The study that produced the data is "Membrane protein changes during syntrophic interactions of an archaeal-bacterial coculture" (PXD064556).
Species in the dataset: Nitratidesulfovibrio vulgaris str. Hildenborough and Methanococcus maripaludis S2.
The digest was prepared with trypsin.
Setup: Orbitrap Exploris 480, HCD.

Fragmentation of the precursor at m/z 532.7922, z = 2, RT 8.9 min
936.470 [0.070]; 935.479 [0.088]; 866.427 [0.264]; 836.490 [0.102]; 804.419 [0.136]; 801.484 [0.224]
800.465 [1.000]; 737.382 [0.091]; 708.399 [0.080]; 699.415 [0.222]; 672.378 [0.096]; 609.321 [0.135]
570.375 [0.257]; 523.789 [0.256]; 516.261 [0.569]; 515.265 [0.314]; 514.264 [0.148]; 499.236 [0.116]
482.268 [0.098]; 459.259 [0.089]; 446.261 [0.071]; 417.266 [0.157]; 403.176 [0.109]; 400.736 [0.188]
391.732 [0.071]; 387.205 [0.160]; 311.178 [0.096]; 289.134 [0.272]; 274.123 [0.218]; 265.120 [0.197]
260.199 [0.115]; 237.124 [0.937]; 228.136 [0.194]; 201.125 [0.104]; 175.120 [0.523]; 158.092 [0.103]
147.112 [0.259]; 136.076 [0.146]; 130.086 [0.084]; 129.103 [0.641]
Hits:
- TYTEGRPIK (0.99)
Modifications: none
Molecular formula: C47H77N13O15
Mass error: +3.4 ppm
Matched intensity: 50%
Protein's organism: Nitratidesulfovibrio vulgaris
Order taken from the database: G5-P7
Fragment ions:
936.470 [0.070] "none"; 935.479 [0.088] "none"; 866.427 [0.264] "none"; 836.490 [0.102] "none"; 804.419 [0.136] "none"; 801.484 [0.224] "none"
800.465 [1.000] "y7"; 737.382 [0.091] "none"; 708.399 [0.080] "none"; 699.415 [0.222] "y6"; 672.378 [0.096] "none"; 609.321 [0.135] "none"
570.375 [0.257] "y5"; 523.789 [0.256] "precursor-18^2"; 516.261 [0.569] "none"; 515.265 [0.314] "none"; 514.264 [0.148] "none"; 499.236 [0.116] "none"
482.268 [0.098] "y8^2"; 459.259 [0.089] "none"; 446.261 [0.071] "none"; 417.266 [0.157] "none"; 403.176 [0.109] "none"; 400.736 [0.188] "y7^2"
391.732 [0.071] "y7-18^2"; 387.205 [0.160] "none"; 311.178 [0.096] "none"; 289.134 [0.272] "none"; 274.123 [0.218] "none"; 265.120 [0.197] "b2"
260.199 [0.115] "y2"; 237.124 [0.937] "a2"; 228.136 [0.194] "none"; 201.125 [0.104] "none"; 175.120 [0.523] "none"; 158.092 [0.103] "none"
147.112 [0.259] "y1"; 136.076 [0.146] "immonium Y"; 130.086 [0.084] "y1-17"; 129.103 [0.641] "y1-18"